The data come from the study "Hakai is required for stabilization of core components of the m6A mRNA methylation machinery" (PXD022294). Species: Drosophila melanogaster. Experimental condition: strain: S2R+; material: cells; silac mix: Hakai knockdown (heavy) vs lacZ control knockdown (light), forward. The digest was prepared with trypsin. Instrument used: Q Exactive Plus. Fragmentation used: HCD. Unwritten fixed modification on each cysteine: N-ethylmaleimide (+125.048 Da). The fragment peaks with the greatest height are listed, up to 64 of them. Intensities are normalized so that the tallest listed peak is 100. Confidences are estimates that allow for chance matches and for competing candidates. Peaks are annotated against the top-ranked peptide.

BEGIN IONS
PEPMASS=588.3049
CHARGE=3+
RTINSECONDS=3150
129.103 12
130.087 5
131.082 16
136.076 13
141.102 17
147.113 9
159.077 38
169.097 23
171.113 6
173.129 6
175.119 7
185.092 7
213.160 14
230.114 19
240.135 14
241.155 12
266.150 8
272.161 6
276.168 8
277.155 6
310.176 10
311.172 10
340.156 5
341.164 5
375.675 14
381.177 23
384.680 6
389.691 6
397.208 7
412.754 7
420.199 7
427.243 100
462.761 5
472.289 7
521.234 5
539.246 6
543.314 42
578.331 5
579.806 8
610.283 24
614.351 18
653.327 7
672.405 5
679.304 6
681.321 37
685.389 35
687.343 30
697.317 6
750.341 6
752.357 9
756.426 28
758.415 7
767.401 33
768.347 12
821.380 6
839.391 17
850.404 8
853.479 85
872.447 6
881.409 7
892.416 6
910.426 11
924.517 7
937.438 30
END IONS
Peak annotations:
| m/z | ion |
|---|---|
| 147.113 | y1 |
| 543.314 | y5 |
| 272.161 | y5²⁺ |
| 614.351 | y6 |
| 685.389 | y7 |
| 756.426 | y8 |
| 853.479 | y9 |
| 427.243 | y9²⁺ |
| 924.517 | y10 |
| 462.761 | y10²⁺ |
| 767.401 | y17²⁺ |
| 159.077 | b2 |
| 230.114 | b3 |
| 610.283 | b7 |
| 697.317 | b8 |
| 768.347 | b9 |
| 839.391 | b10 |
| 910.426 | b11 |
| 129.103 | y1-H2O |
| 130.087 | y1-NH3 |
| 679.304 | b8-H2O |
| 750.341 | b9-H2O |
| 821.380 | b10-H2O |
| 892.416 | b11-H2O |
| 131.082 | a2 |
| 141.102 | int AP-CO |
| 169.097 | int AP |
| 171.113 | int AV |
| 240.135 | int AAP |
| 266.150 | int APP |
| 311.172 | int AAAP |
| 381.177 | int PPAD |
| 397.208 | int PAVE |
| 539.246 | int PPADSA |
ID: SAAPPADSAAAPAAAPAVEK, probability 0.99
PTMs: none
Formula: C76H123N21O27
Calculated mass: 1761.8897 Da
Precursor mass error: +1.8 ppm
Explained intensity: 69%
Backbone bonds with an ion: 12 of 19
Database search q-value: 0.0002
Protein: Failed axon connections (fax, Q95RI5)
Position in protein: 28-47
Protein's organism: Drosophila melanogaster
Measured neutral mass: 1761.893 Da
Order not shown by the fragments: S1-A2, P4-D7, P16-E19